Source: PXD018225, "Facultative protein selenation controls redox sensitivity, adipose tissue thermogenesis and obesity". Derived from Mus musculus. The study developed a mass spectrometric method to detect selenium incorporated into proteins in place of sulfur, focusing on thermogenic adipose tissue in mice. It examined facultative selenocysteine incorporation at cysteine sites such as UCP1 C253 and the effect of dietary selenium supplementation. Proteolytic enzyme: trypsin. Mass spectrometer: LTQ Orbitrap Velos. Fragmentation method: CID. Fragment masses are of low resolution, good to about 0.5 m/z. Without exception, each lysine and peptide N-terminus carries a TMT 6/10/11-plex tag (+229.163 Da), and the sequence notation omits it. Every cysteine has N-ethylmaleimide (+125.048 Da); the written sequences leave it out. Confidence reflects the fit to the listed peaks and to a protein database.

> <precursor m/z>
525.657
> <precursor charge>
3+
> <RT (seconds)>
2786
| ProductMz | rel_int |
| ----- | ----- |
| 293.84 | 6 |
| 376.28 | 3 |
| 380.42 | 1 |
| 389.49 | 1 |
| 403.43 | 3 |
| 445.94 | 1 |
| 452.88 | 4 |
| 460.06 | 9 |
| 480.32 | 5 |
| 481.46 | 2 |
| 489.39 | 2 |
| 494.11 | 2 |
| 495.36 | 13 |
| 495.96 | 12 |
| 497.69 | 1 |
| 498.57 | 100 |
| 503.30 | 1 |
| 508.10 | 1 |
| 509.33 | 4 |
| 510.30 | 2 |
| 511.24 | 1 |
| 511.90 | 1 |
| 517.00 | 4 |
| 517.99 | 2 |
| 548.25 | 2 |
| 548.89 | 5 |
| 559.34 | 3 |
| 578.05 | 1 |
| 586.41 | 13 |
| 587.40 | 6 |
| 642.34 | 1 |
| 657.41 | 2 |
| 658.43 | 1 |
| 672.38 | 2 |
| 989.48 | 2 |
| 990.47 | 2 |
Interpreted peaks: 376.28 = y1 +K, 586.41 = y3 +PI, 293.84 = y3(2+), 657.41 = y4 +A, 548.25 = y7(2+) +PCL, 480.32 = b2 +LH, 403.43 = b4(2+) +PC, 460.06 = b5(2+) +L, 989.48 = b6 +A, 495.36 = b6(2+), 559.34 = b3-H2O, 481.46 = b2 13C, 587.40 = y3 13C
Peptide call: LHPCLAPIK, secure, 99%
Modifications: only the fixed ones; Formula: C68[13C]8H125N15[15N]2O16S; Monoisotopic mass: 1573.9420 Da; Bonds covered: 5 of 8; Protein: DNA polymerase subunit gamma-2 (Polg2, Q9QZM2); Protein positions: 348-356; Protein's organism: Mus musculus; Precursor neutral mass: 1573.949 Da; Order not shown by the fragments: L1-H2, P3-C4, P7-I8